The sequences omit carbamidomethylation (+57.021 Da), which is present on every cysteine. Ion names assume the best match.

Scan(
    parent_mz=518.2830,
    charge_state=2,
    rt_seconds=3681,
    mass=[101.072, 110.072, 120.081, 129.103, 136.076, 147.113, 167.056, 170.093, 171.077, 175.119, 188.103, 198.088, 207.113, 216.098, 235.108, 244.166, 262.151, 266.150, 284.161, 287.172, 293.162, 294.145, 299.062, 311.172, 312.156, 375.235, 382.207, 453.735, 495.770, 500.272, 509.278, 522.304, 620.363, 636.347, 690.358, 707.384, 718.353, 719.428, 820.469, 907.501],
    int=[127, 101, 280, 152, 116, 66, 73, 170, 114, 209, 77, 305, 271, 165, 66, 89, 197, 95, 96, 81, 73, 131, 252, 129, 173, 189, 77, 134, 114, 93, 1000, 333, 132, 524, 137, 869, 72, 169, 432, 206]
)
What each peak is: y1 175.119, y2 262.151, y3 375.235, y4 522.304, y5 636.347, y6 707.384, y7 820.469, y8 907.501, b2 216.098, y6-NH3 690.358, b2-H2O 198.088, b3-H2O 311.172, b3-NH3 312.156, b4-H2O 382.207, a1 101.072, a2 188.103, p-H2O²⁺ 509.278, immonium F 120.081
Proposed peptide: QSIANFLSR
Conf.: very strong
Chemical formula: C45H74N14O14
Calculated monoisotopic mass: 1034.5509 Da
Mass error: +0.5 ppm
Matched intensity: 67%
Bonds covered: 8 of 8
Protein match: Calcium-independent phospholipase A2-gamma (PNPLA8, Q9NP80)
Residues: 285-293
Residues the ladder does not order: none

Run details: The sample was obtained from Homo sapiens. Proteolysis was carried out with trypsin. Dissociation method: HCD.